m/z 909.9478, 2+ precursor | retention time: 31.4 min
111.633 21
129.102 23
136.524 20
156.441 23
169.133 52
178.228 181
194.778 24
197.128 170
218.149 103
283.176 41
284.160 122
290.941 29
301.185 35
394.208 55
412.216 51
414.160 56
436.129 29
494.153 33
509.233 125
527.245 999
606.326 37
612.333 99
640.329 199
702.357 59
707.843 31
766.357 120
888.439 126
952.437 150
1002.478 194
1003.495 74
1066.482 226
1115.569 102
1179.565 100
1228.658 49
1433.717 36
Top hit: (+26.02)-LGSQDLLNWC(+57.02)M(+15.99)QIAK, probability 90%
Precursor error: +0.3 ppm
Matched intensity: 84%
Bonds covered: 10 of 14
Protein's organism: Homo sapiens
Observed mass: 1817.881 Da
Residues the ladder does not order: L1-G2, M11-I13, A14-K15
Annotated peaks: y(1)-H2O 129.102, a(2) 169.133, b(2) 197.128, y(2) 218.149, b(3) 284.160, b(4)-H2O 394.208, b(4) 412.216, int(C(+57.02)M(+15.99)Q) 436.129, int(WC(+57.02)M(+15.99)) 494.153, b(5)-H2O 509.233, b(5) 527.245, y(5) 606.326, a(6) 612.333, b(6) 640.329, y(6)-CH4SO 702.357, y(6) 766.357, y(7)-CH4SO 888.439, y(7) 952.437, y(8)-CH4SO 1002.478, y(8) 1066.482, y(9)-CH4SO 1115.569, y(9) 1179.565

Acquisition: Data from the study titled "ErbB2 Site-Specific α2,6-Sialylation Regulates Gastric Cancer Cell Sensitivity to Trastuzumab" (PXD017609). Material from Homo sapiens was analysed. Sample details: material: ErbB2 immunoprecipitate, gel band. Proteins were subjected to digestion with trypsin. Measured on Orbitrap Fusion (HCD).